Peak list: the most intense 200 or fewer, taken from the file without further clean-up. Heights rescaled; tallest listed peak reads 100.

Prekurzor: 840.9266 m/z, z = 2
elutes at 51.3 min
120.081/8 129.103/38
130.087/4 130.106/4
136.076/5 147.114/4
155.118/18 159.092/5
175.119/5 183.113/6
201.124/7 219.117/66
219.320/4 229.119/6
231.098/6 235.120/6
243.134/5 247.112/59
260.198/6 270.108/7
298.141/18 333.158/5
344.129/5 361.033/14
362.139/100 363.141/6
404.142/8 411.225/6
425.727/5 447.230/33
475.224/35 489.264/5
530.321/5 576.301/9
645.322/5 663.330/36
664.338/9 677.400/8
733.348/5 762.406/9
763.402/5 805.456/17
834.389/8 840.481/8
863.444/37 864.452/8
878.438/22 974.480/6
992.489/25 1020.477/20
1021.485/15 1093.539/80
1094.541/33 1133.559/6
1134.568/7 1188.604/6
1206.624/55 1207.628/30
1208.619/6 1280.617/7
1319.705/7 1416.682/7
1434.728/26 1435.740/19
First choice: M[Oxidation]VDILTETVSSNDLK
Match probability: 0.99
Modifications: oxidation on M1; Molecular formula: C70H121N17O28S; Theoretical neutral mass: 1679.8288 Da; Explained intensity: 78%; Backbone bonds with an ion: 12 of 14; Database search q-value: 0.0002; Source protein: Small ribosomal subunit protein eS1 (rps3a, Q54ZW5); Protein positions: 167-181; Taxon: Dictyostelium discoideum; Precursor neutral mass: 1679.839 Da; Residues whose order the peaks leave open: M1-V2, N12-D13
Ions assigned:
b3+	362.139
y10+	1093.539
a2+	219.117
b2+	247.112
y11+	1206.624
y1-H2O+	129.103
y8+	863.444
y6+	663.330
b4+	475.224
y10+ M+1	1094.541
a4+	447.230
y11+ M+1	1207.628
y13+	1434.728
y9+	992.489
y13+ M+1	1435.740
b3-CH4SO+	298.141
y6+ M+1	664.338
y5+	576.301
y7+	762.406
internal-SSND	404.142
y8+ M+1	864.452
internal-TV	201.124
y12+	1319.705
y11-H2O+	1188.604
b2-CH4SO+	183.113
b3+ M+1	363.141
internal-TE	231.098
b4-CH4SO+	411.225
y2+	260.198
y9-H2O+	974.480
internal-DI	229.119
y7+ M+1	763.402
y6-H2O+	645.322
b3-H2O+	344.129
y4+	489.264
y1+	147.114
y1-H2O+ M+1	130.106
y1-NH3+	130.087

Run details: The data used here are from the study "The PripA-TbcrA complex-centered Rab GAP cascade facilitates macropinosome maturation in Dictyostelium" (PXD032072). The sample was obtained from Dictyostelium discoideum. The peptides come from proteins digested with trypsin. For these measurements the instrument was Q Exactive and fragmentation was done by HCD.